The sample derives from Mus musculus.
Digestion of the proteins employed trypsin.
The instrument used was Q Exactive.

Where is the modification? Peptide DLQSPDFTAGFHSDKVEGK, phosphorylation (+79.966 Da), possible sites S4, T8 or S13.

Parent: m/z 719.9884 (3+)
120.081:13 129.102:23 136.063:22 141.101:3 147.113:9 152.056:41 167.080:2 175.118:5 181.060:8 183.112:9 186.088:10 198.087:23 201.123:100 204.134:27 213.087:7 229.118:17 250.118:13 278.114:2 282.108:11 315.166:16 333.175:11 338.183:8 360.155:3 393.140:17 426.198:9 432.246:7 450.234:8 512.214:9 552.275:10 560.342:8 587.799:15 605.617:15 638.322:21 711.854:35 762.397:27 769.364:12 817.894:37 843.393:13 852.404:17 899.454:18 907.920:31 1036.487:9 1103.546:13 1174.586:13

A fit to y12(2+) at 638.322, y13(2+) at 711.854 and y15(2+) at 817.894 is obtained with S4 and not with T8. ion(s): y13(2+) at 711.854, y7 at 762.397 and y15(2+) at 817.894 | fits: S4 | does not fit: S13. The modification is located at S4, i.e. DLQS(ph)PDFTAGFHSDKVEGK.

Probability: 0.99
Fragment matches: {"imm(F)": 120.081, "y1-H2O": 129.102, "y1": 147.113, "a2": 201.123, "y2": 204.134, "internal PD": 213.087, "b2": 229.118, "y3-H2O": 315.166, "y3": 333.175, "y6(2+)": 338.183, "internal PDF": 360.155, "b4-H3PO4": 426.198, "y4": 432.246, "y8(2+)": 450.234, "y10(2+)": 552.275, "y5": 560.342, "y11(2+)": 587.799, "y12(2+)": 638.322, "y13(2+)": 711.854, "y7": 762.397, "y14(2+)": 769.364, "y15(2+)": 817.894, "y16-H3PO4(2+)": 852.404, "y8": 899.454, "y10": 1103.546, "y11": 1174.586}